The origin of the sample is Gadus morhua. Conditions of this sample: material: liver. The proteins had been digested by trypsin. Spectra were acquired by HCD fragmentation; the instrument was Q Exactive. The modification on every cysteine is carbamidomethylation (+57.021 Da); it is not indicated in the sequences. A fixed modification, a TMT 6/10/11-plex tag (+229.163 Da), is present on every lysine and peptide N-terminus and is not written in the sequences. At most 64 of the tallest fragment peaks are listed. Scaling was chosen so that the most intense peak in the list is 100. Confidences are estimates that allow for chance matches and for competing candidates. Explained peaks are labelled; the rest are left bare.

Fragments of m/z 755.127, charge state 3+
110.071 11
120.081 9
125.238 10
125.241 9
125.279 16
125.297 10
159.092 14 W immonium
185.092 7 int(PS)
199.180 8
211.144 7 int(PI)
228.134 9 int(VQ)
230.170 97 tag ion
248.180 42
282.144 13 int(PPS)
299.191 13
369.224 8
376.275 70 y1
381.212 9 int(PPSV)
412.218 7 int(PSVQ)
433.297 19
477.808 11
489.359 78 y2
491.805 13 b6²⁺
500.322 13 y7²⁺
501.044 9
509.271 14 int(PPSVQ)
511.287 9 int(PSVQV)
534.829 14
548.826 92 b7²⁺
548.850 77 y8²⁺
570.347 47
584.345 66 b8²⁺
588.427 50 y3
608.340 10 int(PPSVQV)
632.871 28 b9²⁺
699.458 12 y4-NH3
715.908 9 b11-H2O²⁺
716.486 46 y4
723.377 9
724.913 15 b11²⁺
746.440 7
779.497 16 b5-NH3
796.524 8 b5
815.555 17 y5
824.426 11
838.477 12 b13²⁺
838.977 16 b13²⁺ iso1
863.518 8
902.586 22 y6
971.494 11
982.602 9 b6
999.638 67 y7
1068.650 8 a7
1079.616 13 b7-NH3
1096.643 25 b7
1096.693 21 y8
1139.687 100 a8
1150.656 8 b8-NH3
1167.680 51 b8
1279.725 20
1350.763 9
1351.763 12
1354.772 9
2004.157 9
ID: SRPILWNAPPSVQVIK [near certain, 99%]
Molecular formula: C100[13C]8H177N25[15N]2O25; Calculated monoisotopic mass: 2262.3618 Da; Share of listed intensity explained: 77%; Backbone bonds with an ion: 11 of 15; Protein's organism: Gadus morhua; Peptide ends: one end was not made by the enzyme; Residues whose order the peaks leave open: S1-L5